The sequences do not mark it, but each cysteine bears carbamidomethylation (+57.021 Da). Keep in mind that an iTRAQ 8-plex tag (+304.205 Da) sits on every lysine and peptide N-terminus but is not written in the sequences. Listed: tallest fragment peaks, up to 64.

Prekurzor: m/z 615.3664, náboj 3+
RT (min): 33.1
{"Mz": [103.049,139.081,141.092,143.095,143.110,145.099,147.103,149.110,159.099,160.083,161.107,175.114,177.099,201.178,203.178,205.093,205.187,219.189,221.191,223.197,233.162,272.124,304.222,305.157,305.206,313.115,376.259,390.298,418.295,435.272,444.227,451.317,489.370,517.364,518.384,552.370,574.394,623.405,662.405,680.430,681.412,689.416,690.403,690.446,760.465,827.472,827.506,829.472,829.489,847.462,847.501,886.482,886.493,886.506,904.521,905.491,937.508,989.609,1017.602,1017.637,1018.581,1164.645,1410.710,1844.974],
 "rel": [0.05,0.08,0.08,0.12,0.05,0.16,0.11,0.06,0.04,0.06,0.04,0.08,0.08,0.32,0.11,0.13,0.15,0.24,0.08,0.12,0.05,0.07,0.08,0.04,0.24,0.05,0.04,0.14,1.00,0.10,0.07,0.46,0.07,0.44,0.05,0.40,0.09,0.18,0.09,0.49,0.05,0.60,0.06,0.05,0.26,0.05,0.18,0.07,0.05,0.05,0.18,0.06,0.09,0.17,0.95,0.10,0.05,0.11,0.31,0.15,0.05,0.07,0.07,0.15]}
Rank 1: LVGDASGLFGATK
Est. probability: 0.99
Alternative assignments: none in contention
Modified residues: only the fixed ones | Monoisotopic mass: 1843.0665 Da | Precursor error: +5.9 ppm | Backbone bonds with an ion: 12 of 12 | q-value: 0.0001 | Taxon: Arachis hypogaea | Observed mass: 1843.077 Da
Matched peaks: 272.124 internal VGD | 390.298 a1 | 418.295 b1 | 451.317 y1 | 489.370 a2 | 517.364 b2 | 552.370 y2 | 574.394 b3 | 623.405 y3 | 662.405 y4-H2O | 680.430 y4 | 689.416 b4 | 760.465 b5 | 827.506 y5 | 829.472 b6-H2O | 847.501 b6 | 886.493 b7-H2O | 904.521 b7 | 1017.602 b8 | 1164.645 b9

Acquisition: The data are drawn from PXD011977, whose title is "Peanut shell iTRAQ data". Species sampled: Arachis hypogaea. Conditions of this sample: run type: fraction series; material: shell; extract: high-pH reversed-phase peptide fraction; itraq channels: mixed treatment conditions. Cleaved with trypsin. What were the spectra measured on? TripleTOF 5600.